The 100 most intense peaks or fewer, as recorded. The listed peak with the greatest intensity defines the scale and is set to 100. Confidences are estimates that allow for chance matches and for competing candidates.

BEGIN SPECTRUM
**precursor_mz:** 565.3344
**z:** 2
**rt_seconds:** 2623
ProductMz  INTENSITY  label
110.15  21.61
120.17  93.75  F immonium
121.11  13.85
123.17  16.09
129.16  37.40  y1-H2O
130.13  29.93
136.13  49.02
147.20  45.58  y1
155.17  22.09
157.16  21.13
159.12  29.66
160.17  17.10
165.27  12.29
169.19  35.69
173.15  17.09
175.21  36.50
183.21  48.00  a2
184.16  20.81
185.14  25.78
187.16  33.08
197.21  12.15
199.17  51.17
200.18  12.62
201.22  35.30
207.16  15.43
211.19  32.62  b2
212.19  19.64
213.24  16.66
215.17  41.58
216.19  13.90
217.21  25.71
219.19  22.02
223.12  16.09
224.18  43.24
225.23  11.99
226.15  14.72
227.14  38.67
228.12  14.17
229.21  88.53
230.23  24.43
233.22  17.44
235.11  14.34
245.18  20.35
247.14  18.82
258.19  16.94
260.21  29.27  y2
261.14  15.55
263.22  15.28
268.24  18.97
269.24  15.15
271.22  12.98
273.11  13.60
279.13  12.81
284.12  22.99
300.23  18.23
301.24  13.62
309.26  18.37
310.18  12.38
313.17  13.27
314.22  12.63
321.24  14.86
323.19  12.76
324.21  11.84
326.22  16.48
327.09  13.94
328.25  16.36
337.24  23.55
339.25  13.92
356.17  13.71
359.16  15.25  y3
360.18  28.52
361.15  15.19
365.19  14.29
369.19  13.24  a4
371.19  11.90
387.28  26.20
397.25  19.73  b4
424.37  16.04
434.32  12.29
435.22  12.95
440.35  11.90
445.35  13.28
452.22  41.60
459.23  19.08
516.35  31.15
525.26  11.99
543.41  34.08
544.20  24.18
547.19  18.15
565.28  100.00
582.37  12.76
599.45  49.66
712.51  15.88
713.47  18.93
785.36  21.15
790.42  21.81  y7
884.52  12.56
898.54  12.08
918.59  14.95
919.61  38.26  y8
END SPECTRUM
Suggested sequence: LPEGLFNVIK
Match confidence: 0.90
PTMs: none; Chemical formula: C54H88N12O14; Theoretical neutral mass: 1128.6543 Da; Precursor mass error: -0.0 ppm; Bond coverage: 6 of 9; Source protein: Neuropathy target esterase sws (LOC724510, A0A7M7IGH8); Taxon: Apis mellifera; Neutral mass: 1128.654 Da; Residues the ladder does not order: L1-P2, L5-N7

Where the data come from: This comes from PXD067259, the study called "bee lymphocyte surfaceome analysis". Organism(s): Apis mellifera. The study maps the cell surface proteome (surfaceome) of honey bee hemocytes to catalogue proteins that mediate immune cell interactions. Hemocytes were shaved with trypsin to release surface peptides, which were analysed by shotgun proteomics alongside transcriptomics. Conditions of this sample: material: hemocytes; extract: cell-surface tryptic shaving peptides. Digest: trypsin. Acquired on Orbitrap Exploris 240 with HCD. Low-resolution MS/MS; allow 0.5 m/z on fragment masses.